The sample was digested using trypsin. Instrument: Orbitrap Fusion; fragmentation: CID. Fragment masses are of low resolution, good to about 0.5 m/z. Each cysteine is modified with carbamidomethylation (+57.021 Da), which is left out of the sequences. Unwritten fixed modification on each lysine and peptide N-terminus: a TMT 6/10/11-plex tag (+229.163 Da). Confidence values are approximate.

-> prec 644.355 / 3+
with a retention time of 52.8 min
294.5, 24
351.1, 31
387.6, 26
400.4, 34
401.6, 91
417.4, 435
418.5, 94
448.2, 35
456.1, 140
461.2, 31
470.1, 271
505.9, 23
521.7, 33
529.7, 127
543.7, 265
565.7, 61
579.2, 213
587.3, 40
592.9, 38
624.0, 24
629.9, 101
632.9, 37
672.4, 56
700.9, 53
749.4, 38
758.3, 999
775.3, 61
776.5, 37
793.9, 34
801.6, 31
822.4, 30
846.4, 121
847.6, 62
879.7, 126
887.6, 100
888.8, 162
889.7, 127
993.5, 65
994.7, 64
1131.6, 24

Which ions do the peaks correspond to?
417.4 is y4, 775.3 is y8, 846.4 is y9, 993.5 is y10, 565.7 is y11^2, 587.3 is b1, 801.6 is b3, 401.6 is b3^2, 470.1 is b4^2, 543.7 is b5^2, 579.2 is b6^2, 758.3 is b10^2, 529.7 is b11^3, 418.5 is y4 iso1, 847.6 is y9 iso1

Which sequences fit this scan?
KLTHFAEGGDAGNR (confidence 99%)

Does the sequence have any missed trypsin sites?
Yes, 1: after K1.